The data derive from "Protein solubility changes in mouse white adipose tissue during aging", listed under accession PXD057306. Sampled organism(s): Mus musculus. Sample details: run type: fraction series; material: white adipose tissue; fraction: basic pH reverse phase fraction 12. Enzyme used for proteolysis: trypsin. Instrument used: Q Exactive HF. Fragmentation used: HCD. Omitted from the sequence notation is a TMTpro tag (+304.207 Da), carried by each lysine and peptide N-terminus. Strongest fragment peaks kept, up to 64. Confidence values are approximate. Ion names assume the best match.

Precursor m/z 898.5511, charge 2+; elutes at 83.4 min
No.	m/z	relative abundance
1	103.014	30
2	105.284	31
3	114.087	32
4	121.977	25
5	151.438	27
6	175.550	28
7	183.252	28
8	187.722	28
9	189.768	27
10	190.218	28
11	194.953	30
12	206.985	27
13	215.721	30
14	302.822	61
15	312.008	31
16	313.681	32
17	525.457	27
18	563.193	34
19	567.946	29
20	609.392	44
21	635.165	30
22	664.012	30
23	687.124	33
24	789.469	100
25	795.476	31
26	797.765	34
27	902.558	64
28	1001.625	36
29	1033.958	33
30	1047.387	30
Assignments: {"b4": 789.47, "b5": 902.56, "y3": 609.39, "b6": 1001.63, "y4": 795.48}
Rank 1: ELLELVWGTK
Probability correct: 90%
Alternative assignments: none found
Chemical formula: C72[13C]14H140N14[15N]4O22
Theoretical neutral mass: 1795.0741 Da
Mass error: +7.6 ppm
Share of listed intensity explained: 26%
Protein's organism: Mus musculus
Order not shown by the fragments: E1-E4, G8-K10